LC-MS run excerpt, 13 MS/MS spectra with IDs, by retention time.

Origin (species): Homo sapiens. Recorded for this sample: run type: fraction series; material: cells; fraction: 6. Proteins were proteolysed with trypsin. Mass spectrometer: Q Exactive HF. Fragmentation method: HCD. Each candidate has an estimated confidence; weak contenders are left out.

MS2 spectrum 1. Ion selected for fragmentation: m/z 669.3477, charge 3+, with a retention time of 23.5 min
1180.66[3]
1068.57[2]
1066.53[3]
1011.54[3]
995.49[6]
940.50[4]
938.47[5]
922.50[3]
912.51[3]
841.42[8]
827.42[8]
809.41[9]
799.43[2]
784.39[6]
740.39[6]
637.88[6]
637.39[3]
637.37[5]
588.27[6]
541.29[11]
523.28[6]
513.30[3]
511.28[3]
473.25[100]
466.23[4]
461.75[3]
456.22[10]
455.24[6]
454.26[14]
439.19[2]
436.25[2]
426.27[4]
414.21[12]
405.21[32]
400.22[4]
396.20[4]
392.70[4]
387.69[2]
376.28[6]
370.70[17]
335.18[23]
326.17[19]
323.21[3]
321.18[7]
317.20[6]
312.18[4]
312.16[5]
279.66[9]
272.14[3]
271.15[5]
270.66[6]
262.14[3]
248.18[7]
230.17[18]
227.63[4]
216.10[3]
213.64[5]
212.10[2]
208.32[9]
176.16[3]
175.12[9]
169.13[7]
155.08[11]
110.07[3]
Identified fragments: 175.12 [y(1) +R], 473.25 [y(4) +PSN], 588.27 [y(5) +D], 784.39 [y(7) +PV], 392.70 [y(7)++], 841.42 [y(8) +G], 938.47 [y(9) +P], 995.49 [y(10) +G], 1066.53 [y(11) +A], 317.20 [b(1) +[+229.1629]-S], 454.26 [b(2) +H], 227.63 [b(2)++], 541.29 [b(3) +S], 271.15 [b(3)++], 335.18 [b(4)++ +Q], 740.39 [b(5) +A], 370.70 [b(5)++], 827.42 [b(6) +S], 414.21 [b(6)++], 940.50 [b(7) +L], 1011.54 [b(8) +A], 1068.57 [b(9) +G], 272.14 [y(2)-NH3], 455.24 [y(4)-H2O], 456.22 [y(4)-NH3], 436.25 [b(2)-H2O], 523.28 [b(3)-H2O], 262.14 [b(3)-H2O++], 326.17 [b(4)-H2O++], 809.41 [b(6)-H2O], 405.21 [b(6)-H2O++], 922.50 [b(7)-H2O], 461.75 [b(7)-H2O++], 426.27 [a(2)], 513.30 [a(3)], 799.43 [a(6)], 912.51 [a(7)], 155.08 [int(GP)], 212.10 [int(GPG)], 216.10 [int(SQ)], 312.16 [int(PVD)], 400.22 [int(QASL)], 466.23 [int(PGPVD)], 110.07 [imm. H], 230.17 [whole tag]
Call: [+229.1629]-SHSQASLAGPGPVDPSNR, probability 99%
Calculated mass: 2005.0180 Da | Precursor error: +1.6 ppm | Share of listed intensity explained: 82% | Cleavages seen: 14 of 17 | Protein match: Cingulin (CGN, Q9P2M7) | Neutral mass: 2005.021 Da

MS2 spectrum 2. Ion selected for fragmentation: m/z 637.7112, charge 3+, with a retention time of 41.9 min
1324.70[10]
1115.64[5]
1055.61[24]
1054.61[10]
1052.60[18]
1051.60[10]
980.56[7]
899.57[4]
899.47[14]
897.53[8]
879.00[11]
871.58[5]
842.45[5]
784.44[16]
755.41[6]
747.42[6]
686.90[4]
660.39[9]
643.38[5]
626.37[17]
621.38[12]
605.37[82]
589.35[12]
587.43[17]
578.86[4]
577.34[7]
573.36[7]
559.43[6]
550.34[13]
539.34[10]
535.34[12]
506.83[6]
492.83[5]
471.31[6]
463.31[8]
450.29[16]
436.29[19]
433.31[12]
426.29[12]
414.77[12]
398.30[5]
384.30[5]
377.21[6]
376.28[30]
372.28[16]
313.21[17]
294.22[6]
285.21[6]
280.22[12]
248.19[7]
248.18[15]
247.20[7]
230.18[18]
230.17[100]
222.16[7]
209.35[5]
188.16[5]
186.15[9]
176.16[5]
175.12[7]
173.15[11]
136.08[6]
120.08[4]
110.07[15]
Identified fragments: 376.28 [y(1) +K[+229.1629]], 539.34 [y(2) +Y], 626.37 [y(3) +S], 755.41 [y(4) +E], 842.45 [y(5) +S], 899.47 [y(6) +G], 1324.70 [y(11)], 587.43 [b(1) +[+229.1629]-K[+229.1629]], 294.22 [b(1)++], 414.77 [b(4)++ +PSG], 899.57 [b(5) +A], 450.29 [b(5)++], 506.83 [b(6)++ +L], 535.34 [b(7)++ +G], 578.86 [b(8)++ +S], 643.38 [b(9)++ +E], 686.90 [b(10)++ +S], 559.43 [a(1)], 871.58 [a(5)], 136.08 [imm. Y], 230.17 [whole tag]
Call: [+229.1629]-K[+229.1629]PSGALGSESYK[+229.1629], probability 99%
Calculated mass: 1910.1082 Da | Precursor error: +1.9 ppm | Share of listed intensity explained: 37% | Cleavages seen: 9 of 11 | Protein match: Histone-lysine N-methyltransferase EHMT1 (EHMT1, Q9H9B1) | Neutral mass: 1910.112 Da

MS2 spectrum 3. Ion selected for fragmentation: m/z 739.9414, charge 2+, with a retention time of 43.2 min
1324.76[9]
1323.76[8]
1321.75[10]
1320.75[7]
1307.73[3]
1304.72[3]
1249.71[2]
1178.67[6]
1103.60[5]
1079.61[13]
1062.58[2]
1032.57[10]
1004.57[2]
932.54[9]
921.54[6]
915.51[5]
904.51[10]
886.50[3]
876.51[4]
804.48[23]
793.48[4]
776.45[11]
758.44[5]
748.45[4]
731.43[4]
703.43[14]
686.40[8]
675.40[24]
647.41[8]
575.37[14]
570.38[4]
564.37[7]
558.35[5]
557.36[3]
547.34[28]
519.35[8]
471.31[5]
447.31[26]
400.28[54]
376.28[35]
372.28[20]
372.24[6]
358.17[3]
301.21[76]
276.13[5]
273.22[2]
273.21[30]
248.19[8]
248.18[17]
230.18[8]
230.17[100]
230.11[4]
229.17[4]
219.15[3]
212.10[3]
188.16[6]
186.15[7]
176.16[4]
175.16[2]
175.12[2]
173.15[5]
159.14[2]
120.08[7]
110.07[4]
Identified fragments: 376.28 [y(1) +K[+229.1629]], 447.31 [y(2) +A], 575.37 [y(3) +Q], 703.43 [y(4) +Q], 804.48 [y(5) +T], 932.54 [y(6) +Q], 1079.61 [y(7) +F], 1178.67 [y(8) +V], 301.21 [b(1) +[+229.1629]-A], 400.28 [b(2) +V], 547.34 [b(3) +F], 675.40 [b(4) +Q], 776.45 [b(5) +T], 904.51 [b(6) +Q], 1032.57 [b(7) +Q], 1103.60 [b(8) +A], 557.36 [y(3)-H2O], 558.35 [y(3)-NH3], 686.40 [y(4)-NH3], 915.51 [y(6)-NH3], 1062.58 [y(7)-NH3], 758.44 [b(5)-H2O], 886.50 [b(6)-H2O], 273.21 [a(1)], 372.28 [a(2)], 519.35 [a(3)], 647.41 [a(4)], 748.45 [a(5)], 876.51 [a(6)], 1004.57 [a(7)], 731.43 [p-NH3++], 212.10 [int(QT-H2O)], 230.11 [int(QT)], 276.13 [int(FQ)], 358.17 [int(QTQ)], 120.08 [imm. F], 230.17 [whole tag]
Call: [+229.1629]-AVFQTQQAK[+229.1629], probability 99%
Calculated mass: 1477.8659 Da | Precursor error: +1.6 ppm | Share of listed intensity explained: 80% | Cleavages seen: 8 of 8 | Protein match: Mitochondrial import receptor subunit TOM40B (TOMM40L, Q969M1) | Neutral mass: 1477.868 Da

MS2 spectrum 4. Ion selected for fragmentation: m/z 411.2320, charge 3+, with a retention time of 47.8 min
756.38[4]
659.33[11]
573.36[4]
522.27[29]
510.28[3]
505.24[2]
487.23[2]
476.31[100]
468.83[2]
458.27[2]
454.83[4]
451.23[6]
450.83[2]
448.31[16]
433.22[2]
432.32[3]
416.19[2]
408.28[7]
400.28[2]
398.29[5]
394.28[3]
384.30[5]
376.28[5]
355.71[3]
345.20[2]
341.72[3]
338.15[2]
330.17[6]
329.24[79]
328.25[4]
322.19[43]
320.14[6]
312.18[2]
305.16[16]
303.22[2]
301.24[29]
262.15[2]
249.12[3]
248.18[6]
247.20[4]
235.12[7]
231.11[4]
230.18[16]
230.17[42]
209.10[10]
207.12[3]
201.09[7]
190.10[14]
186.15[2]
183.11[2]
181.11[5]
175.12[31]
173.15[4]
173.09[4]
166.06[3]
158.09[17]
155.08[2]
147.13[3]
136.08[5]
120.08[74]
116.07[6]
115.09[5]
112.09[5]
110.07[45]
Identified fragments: 175.12 [y(1) +R], 322.19 [y(2) +F], 451.23 [y(3) +E], 522.27 [y(4) +A], 659.33 [y(5) +H], 330.17 [y(5)++], 756.38 [y(6) +P], 329.24 [b(1) +[+229.1629]-V], 476.31 [b(2) +F], 573.36 [b(3) +P], 355.71 [b(4)++ +H], 158.09 [y(1)-NH3], 305.16 [y(2)-NH3], 433.22 [y(3)-H2O], 505.24 [y(4)-NH3], 301.24 [a(1)], 448.31 [a(2)], 173.09 [int(AE-CO)], 181.11 [int(HA-CO)], 201.09 [int(AE)], 207.12 [int(PH-CO)], 209.10 [int(HA)], 235.12 [int(PH)], 320.14 [int(HAE-H2O)], 338.15 [int(HAE)], 110.07 [imm. H], 112.09 [imm. R-NH3], 120.08 [imm. F], 230.17 [whole tag]
Call: [+229.1629]-VFPHAEFR, probability 99%
Calculated mass: 1230.6712 Da | Precursor error: +2.4 ppm | Share of listed intensity explained: 81% | Cleavages seen: 7 of 7 | Protein match: ATPase family AAA domain-containing protein 2 (ATAD2, Q6PL18) | Neutral mass: 1230.674 Da

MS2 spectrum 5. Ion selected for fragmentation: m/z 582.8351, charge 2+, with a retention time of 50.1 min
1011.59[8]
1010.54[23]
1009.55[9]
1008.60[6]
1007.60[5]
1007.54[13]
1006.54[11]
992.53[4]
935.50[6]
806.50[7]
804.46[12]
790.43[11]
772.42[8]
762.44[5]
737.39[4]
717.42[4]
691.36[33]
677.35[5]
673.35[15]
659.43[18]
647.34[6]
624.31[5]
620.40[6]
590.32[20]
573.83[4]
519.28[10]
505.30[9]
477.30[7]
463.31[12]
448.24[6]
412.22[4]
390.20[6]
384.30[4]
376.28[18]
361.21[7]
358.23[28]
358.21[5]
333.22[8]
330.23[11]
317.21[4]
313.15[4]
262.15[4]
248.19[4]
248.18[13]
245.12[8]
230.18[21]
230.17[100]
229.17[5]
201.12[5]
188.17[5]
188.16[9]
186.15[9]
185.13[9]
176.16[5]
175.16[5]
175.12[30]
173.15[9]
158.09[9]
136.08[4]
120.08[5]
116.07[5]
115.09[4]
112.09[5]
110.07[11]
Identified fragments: 175.12 [y(1) +R], 262.15 [y(2) +S], 717.42 [y(7)], 804.46 [y(8) +S], 361.21 [b(1) +[+229.1629]-M], 448.24 [b(2) +S], 519.28 [b(3) +A], 590.32 [b(4) +A], 691.36 [b(5) +T], 790.43 [b(6) +V], 158.09 [y(1)-NH3], 245.12 [y(2)-NH3], 358.21 [y(3)-NH3], 673.35 [b(5)-H2O], 772.42 [b(6)-H2O], 333.22 [a(1)], 762.44 [a(6)], 573.83 [p-H2O++], 112.09 [imm. R-NH3], 230.17 [whole tag]
Call: [+229.1629]-MSAATVLSR, probability 99%
Calculated mass: 1163.6535 Da | Precursor error: +1.8 ppm | Share of listed intensity explained: 45% | Cleavages seen: 8 of 8 | Protein match: Transcriptional repressor p66-alpha (GATAD2A, Q86YP4) | Neutral mass: 1163.656 Da

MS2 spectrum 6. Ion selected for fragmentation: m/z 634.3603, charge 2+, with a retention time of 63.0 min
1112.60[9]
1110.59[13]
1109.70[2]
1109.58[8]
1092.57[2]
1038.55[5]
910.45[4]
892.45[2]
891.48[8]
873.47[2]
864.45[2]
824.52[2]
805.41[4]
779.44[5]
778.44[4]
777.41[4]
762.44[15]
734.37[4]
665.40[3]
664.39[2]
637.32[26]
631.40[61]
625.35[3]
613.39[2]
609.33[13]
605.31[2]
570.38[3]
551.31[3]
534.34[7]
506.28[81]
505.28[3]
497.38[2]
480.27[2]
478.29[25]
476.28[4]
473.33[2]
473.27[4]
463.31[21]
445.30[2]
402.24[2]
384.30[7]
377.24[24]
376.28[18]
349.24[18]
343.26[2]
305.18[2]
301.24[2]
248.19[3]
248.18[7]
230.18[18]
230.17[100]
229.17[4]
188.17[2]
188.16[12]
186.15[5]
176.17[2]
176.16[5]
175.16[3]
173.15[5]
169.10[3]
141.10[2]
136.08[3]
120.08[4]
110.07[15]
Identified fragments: 376.28 [y(1) +K[+229.1629]], 463.31 [y(2) +S], 534.34 [y(3) +A], 631.40 [y(4) +P], 762.44 [y(5) +M], 891.48 [y(6) +E], 377.24 [b(1) +[+229.1629]-F], 506.28 [b(2) +E], 637.32 [b(3) +M], 734.37 [b(4) +P], 805.41 [b(5) +A], 892.45 [b(6) +S], 445.30 [y(2)-H2O], 613.39 [y(4)-H2O], 873.47 [y(6)-H2O], 349.24 [a(1)], 478.29 [a(2)], 609.33 [a(3)], 777.41 [a(5)], 864.45 [a(6)], 625.35 [p-H2O++], 141.10 [int(PA-CO)], 169.10 [int(PA)], 120.08 [imm. F], 230.17 [whole tag]
Call: [+229.1629]-FEMPASK[+229.1629], probability 99%
Calculated mass: 1266.7048 Da | Precursor error: +1.0 ppm | Share of listed intensity explained: 71% | Cleavages seen: 6 of 6 | Protein match: Microsomal triglyceride transfer protein large subunit (MTTP, P55157) | Neutral mass: 1266.706 Da

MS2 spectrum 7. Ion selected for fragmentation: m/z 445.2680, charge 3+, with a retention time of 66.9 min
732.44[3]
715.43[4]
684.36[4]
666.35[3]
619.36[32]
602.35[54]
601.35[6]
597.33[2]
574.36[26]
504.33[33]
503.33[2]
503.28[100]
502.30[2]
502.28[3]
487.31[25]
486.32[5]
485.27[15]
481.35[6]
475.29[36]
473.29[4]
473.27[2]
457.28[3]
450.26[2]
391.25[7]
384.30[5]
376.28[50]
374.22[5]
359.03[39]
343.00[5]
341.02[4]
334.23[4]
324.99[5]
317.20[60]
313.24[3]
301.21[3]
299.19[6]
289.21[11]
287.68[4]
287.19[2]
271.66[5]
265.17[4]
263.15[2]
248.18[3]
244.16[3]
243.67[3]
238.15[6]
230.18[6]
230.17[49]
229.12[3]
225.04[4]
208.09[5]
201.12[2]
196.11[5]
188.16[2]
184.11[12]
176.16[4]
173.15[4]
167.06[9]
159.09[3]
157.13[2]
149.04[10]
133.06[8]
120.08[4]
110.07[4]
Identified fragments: 376.28 [y(1) +K[+229.1629]], 504.33 [y(2) +Q], 619.36 [y(3) +D], 732.44 [y(4) +I], 317.20 [b(1) +[+229.1629]-S], 503.28 [b(2) +W], 602.35 [b(3) +V], 715.43 [b(4) +I], 486.32 [y(2)-H2O], 487.31 [y(2)-NH3], 244.16 [y(2)-NH3++], 601.35 [y(3)-H2O], 485.27 [b(2)-H2O], 289.21 [a(1)], 475.29 [a(2)], 574.36 [a(3)], 201.12 [int(ID-CO)], 229.12 [int(ID)], 159.09 [imm. W], 230.17 [whole tag]
Call: [+229.1629]-SWVIDQK[+229.1629], probability 99%
Calculated mass: 1332.7807 Da | Precursor error: +1.1 ppm | Share of listed intensity explained: 69% | Cleavages seen: 6 of 6 | Protein match: Obg-like ATPase 1 (OLA1, Q9NTK5) | Neutral mass: 1332.782 Da

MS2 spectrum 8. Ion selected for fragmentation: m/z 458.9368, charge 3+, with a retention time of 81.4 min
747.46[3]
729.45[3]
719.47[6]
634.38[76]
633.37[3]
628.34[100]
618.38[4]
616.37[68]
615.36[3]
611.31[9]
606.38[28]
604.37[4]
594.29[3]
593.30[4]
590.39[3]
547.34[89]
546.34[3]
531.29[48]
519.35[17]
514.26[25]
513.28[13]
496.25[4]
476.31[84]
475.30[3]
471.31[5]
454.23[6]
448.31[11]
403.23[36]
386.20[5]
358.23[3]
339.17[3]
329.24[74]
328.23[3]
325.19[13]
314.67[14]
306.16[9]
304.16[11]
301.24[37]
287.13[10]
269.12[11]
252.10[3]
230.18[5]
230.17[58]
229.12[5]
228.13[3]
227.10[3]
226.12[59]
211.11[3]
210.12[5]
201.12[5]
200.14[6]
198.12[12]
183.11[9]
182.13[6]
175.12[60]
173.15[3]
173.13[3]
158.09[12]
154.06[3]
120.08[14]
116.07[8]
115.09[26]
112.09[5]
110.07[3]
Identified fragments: 175.12 [y(1) +R], 304.16 [y(2) +E], 403.23 [y(3) +V], 531.29 [y(4) +Q], 628.34 [y(5) +P], 314.67 [y(5)++], 329.24 [b(1) +[+229.1629]-V], 476.31 [b(2) +F], 547.34 [b(3) +A], 634.38 [b(4) +S], 747.46 [b(5) +L], 158.09 [y(1)-NH3], 287.13 [y(2)-NH3], 386.20 [y(3)-NH3], 513.28 [y(4)-H2O], 514.26 [y(4)-NH3], 611.31 [y(5)-NH3], 306.16 [y(5)-NH3++], 616.37 [b(4)-H2O], 729.45 [b(5)-H2O], 301.24 [a(1)], 448.31 [a(2)], 519.35 [a(3)], 606.38 [a(4)], 719.47 [a(5)], 173.13 [int(SL-CO)], 183.11 [int(SL-H2O)], 198.12 [int(PQ-CO)], 200.14 [int(QV-CO)], 201.12 [int(SL)], 211.11 [int(VE-H2O)], 226.12 [int(PQ)], 228.13 [int(QV)], 229.12 [int(VE)], 325.19 [int(PQV)], 454.23 [int(PQVE)], 112.09 [imm. R-NH3], 120.08 [imm. F], 230.17 [whole tag]
Call: [+229.1629]-VFASLPQVER, probability 99%
Calculated mass: 1373.7870 Da | Precursor error: +1.1 ppm | Share of listed intensity explained: 90% | Cleavages seen: 9 of 9 | Protein match: WD repeat-containing protein 1 (WDR1, O75083) | Neutral mass: 1373.789 Da

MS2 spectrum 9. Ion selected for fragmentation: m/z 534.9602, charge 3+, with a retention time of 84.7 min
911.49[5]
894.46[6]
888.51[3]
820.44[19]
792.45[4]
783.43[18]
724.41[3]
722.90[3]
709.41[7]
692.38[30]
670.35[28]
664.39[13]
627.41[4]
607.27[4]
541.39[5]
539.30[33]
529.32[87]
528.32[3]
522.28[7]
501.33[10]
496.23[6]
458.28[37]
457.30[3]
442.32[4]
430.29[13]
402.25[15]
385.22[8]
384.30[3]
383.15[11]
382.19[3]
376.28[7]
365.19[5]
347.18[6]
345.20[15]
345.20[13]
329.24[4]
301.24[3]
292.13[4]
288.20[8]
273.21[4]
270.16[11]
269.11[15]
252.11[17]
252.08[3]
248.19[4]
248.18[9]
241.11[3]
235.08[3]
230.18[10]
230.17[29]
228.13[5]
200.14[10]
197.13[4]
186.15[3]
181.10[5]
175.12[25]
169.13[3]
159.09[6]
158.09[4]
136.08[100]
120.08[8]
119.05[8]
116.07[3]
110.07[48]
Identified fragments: 175.12 [y(1) +R], 288.20 [y(2) +I], 402.25 [y(3) +N], 539.30 [y(4) +H], 270.16 [y(4)++], 670.35 [y(5) +M], 783.43 [y(6) +L], 911.49 [y(7) +Q], 345.20 [b(1) +[+229.1629]-D], 458.28 [b(2) +I], 529.32 [b(3) +A], 692.38 [b(4) +Y], 820.44 [b(5) +Q], 158.09 [y(1)-NH3], 385.22 [y(3)-NH3], 522.28 [y(4)-NH3], 894.46 [y(7)-NH3], 430.29 [a(2)], 501.33 [a(3)], 664.39 [a(4)], 792.45 [a(5)], 200.14 [int(NI-CO)], 228.13 [int(NI)], 241.11 [int(MH-CO)], 252.11 [int(HN)], 269.11 [int(MH)], 292.13 [int(YQ)], 365.19 [int(HNI)], 382.19 [int(LMH)], 383.15 [int(MHN)], 496.23 [int(LMHN)], 110.07 [imm. H], 136.08 [imm. Y], 230.17 [whole tag]
Call: [+229.1629]-DIAYQLMHNIR, probability 99%
Calculated mass: 1601.8551 Da | Precursor error: +2.3 ppm | Share of listed intensity explained: 81% | Cleavages seen: 10 of 10 | Protein match: Alkaline phosphatase, tissue-nonspecific isozyme (ALPL, P05186) | Neutral mass: 1601.859 Da

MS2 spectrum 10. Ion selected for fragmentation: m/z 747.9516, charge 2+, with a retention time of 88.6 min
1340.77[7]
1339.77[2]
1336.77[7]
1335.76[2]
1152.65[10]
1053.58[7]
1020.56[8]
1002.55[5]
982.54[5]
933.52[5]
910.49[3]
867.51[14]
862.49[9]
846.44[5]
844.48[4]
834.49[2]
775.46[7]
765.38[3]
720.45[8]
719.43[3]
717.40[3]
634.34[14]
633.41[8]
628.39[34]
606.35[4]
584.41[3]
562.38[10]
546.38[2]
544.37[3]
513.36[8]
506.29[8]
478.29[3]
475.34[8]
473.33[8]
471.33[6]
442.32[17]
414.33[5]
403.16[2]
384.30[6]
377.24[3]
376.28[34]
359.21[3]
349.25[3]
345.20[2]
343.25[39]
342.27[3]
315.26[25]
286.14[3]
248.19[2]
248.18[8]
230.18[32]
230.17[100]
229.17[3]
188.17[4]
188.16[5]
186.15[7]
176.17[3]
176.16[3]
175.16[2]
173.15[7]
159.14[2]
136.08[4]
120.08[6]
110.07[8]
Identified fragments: 376.28 [y(1) +K[+229.1629]], 475.34 [y(2) +V], 562.38 [y(3) +S], 633.41 [y(4) +A], 720.45 [y(5) +S], 867.51 [y(6) +F], 982.54 [y(7) +D], 1053.58 [y(8) +A], 1152.65 [y(9) +V], 343.25 [b(1) +[+229.1629]-I], 442.32 [b(2) +V], 513.36 [b(3) +A], 628.39 [b(4) +D], 775.46 [b(5) +F], 862.49 [b(6) +S], 933.52 [b(7) +A], 1020.56 [b(8) +S], 544.37 [y(3)-H2O], 844.48 [b(6)-H2O], 1002.55 [b(8)-H2O], 315.26 [a(1)], 414.33 [a(2)], 834.49 [a(6)], 286.14 [int(VAD)], 120.08 [imm. F], 230.17 [whole tag]
Call: [+229.1629]-IVADFSASVK[+229.1629], probability 99%
Calculated mass: 1493.8859 Da | Precursor error: +1.8 ppm | Share of listed intensity explained: 66% | Cleavages seen: 9 of 9 | Protein match: GMP synthase [glutamine-hydrolyzing] (GMPS, P49915) | Neutral mass: 1493.889 Da

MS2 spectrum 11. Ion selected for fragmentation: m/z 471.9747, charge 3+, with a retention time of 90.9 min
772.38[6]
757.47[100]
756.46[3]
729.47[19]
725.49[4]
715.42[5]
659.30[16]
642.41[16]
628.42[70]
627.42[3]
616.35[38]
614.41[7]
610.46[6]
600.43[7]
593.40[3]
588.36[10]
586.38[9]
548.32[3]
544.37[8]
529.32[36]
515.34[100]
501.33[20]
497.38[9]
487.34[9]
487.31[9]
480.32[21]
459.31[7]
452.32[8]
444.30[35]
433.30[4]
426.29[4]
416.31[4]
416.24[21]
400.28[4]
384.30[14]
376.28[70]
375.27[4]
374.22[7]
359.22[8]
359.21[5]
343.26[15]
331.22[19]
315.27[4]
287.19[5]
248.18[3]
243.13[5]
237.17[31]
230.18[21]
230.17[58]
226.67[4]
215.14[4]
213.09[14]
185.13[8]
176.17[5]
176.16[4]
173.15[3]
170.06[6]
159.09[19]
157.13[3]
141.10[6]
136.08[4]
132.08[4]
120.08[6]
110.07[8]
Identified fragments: 376.28 [y(1) +K[+229.1629]], 237.17 [y(2)++ +P], 544.37 [y(3) +A], 331.22 [b(1) +[+229.1629]-T], 444.30 [b(2) +L], 515.34 [b(3) +A], 628.42 [b(4) +L], 757.47 [b(5) +E], 426.29 [b(2)-H2O], 416.31 [a(2)], 487.34 [a(3)], 600.43 [a(4)], 729.47 [a(5)], 157.13 [int(LA-CO)], 185.13 [int(LA)], 215.14 [int(LE-CO)], 243.13 [int(LE)], 230.17 [whole tag]
Call: [+229.1629]-TLALELAPK[+229.1629], probability 99%
Calculated mass: 1412.9008 Da | Precursor error: +1.0 ppm | Share of listed intensity explained: 56% | Cleavages seen: 8 of 8 | Protein match: Dehydrogenase/reductase SDR family member 2, mitochondrial (DHRS2, Q13268) | Neutral mass: 1412.902 Da

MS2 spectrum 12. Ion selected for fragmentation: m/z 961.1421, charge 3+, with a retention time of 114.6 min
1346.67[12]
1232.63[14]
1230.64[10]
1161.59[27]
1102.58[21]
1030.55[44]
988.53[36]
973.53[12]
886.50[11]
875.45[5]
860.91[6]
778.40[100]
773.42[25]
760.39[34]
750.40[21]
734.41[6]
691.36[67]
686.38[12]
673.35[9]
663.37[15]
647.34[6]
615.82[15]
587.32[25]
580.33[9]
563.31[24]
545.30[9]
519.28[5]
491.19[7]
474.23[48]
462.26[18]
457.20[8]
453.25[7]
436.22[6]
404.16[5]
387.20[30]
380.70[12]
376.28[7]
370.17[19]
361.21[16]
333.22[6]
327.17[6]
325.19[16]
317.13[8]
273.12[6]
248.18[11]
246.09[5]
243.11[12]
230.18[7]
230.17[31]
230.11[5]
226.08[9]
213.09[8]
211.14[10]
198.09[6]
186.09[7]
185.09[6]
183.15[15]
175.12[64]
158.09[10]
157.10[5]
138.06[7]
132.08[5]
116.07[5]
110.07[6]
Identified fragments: 175.12 [y(1) +R], 387.20 [y(3) +PD], 474.23 [y(4) +S], 587.32 [y(5) +L], 686.38 [y(6) +V], 773.42 [y(7) +S], 886.50 [y(8) +L], 973.53 [y(9) +S], 1030.55 [y(10) +G], 1161.59 [y(11) +M], 1232.63 [y(12) +A], 1346.67 [y(13) +N], 361.21 [b(1) +[+229.1629]-M], 462.26 [b(2) +T], 563.31 [b(3) +T], 691.36 [b(4) +Q], 778.40 [b(5) +S], 875.45 [b(6) +P], 988.53 [b(7) +L], 1102.58 [b(8) +N], 1230.64 [b(9) +Q], 158.09 [y(1)-NH3], 273.12 [y(2)-NH3], 370.17 [y(3)-NH3], 457.20 [y(4)-NH3], 545.30 [b(3)-H2O], 673.35 [b(4)-H2O], 760.39 [b(5)-H2O], 333.22 [a(1)], 663.37 [a(4)], 750.40 [a(5)], 157.10 [int(SP-CO)], 183.15 [int(PL-CO)], 185.09 [int(SP)], 186.09 [int(NA)], 211.14 [int(PL)], 213.09 [int(PD)], 230.11 [int(TQ)], 243.11 [int(NQ)], 246.09 [int(MN)], 317.13 [int(MNA)], 325.19 [int(PLN)], 404.16 [int(SMNA)], 453.25 [int(PLNQ)], 230.17 [whole tag]
Call: [+229.1629]-MTTQSPLNQSSMNAMGSLSVLSPDR, probability 99%
Calculated mass: 2880.3983 Da | Precursor error: +2.2 ppm | Share of listed intensity explained: 86% | Cleavages seen: 21 of 24 | Protein match: Stalled ribosome sensor GCN1 (GCN1, Q92616) | Neutral mass: 2880.404 Da

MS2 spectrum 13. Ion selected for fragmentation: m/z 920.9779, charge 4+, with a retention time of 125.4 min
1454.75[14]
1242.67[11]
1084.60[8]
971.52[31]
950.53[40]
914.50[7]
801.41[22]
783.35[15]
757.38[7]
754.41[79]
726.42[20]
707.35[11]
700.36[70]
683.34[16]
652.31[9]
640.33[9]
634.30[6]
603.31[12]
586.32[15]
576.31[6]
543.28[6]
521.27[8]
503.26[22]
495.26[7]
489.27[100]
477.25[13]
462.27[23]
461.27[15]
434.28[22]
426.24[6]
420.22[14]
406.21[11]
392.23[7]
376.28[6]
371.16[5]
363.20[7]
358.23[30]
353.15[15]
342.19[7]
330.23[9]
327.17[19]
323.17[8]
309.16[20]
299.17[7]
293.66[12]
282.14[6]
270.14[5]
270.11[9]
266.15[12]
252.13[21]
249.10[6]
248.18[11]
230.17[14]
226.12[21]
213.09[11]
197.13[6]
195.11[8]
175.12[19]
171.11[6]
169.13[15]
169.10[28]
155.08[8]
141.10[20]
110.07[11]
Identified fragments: 175.12 [y(1) +R], 603.31 [y(5)], 700.36 [y(6) +P], 801.41 [y(7) +T], 914.50 [y(8) +L], 971.52 [y(9) +G], 1084.60 [y(10) +L], 1242.67 [y(12) +GT], 1454.75 [y(14) +PD], 358.23 [b(2) +[+229.1629]-GA], 489.27 [b(3) +M], 586.32 [b(4) +P], 754.41 [b(6) +PA], 950.53 [b(8) +PV], 683.34 [y(6)-NH3], 330.23 [a(2)], 461.27 [a(3)], 726.42 [a(6)], 141.10 [int(PA-CO)], 155.08 [int(PG)], 169.10 [int(PA)], 169.13 [int(PV-CO)], 171.11 [int(LG)], 195.11 [int(PP)], 197.13 [int(PV)], 213.09 [int(PD)], 226.12 [int(PAG)], 252.13 [int(PPG)], 266.15 [int(PPA)], 270.11 [int(PDG)], 270.14 [int(TPA)], 323.17 [int(APPG)], 327.17 [int(PAGT)], 363.20 [int(PPAP)], 371.16 [int(PDGT)], 420.22 [int(PAPPG)], 462.27 [int(PPAPV)], 495.26 [int(PAGTPA)], 521.27 [int(PPGPAT)], 230.17 [whole tag]
Call: [+229.1629]-GAMPPAPVPAGTPAPPGPATMMPDGTLGLTPPTTER, probability 90%
Calculated mass: 3679.8615 Da | Precursor error: +5.7 ppm | Share of listed intensity explained: 76% | Cleavages seen: 14 of 35 | Protein match: Non-POU domain-containing octamer-binding protein (NONO, Q15233) | Neutral mass: 3679.882 Da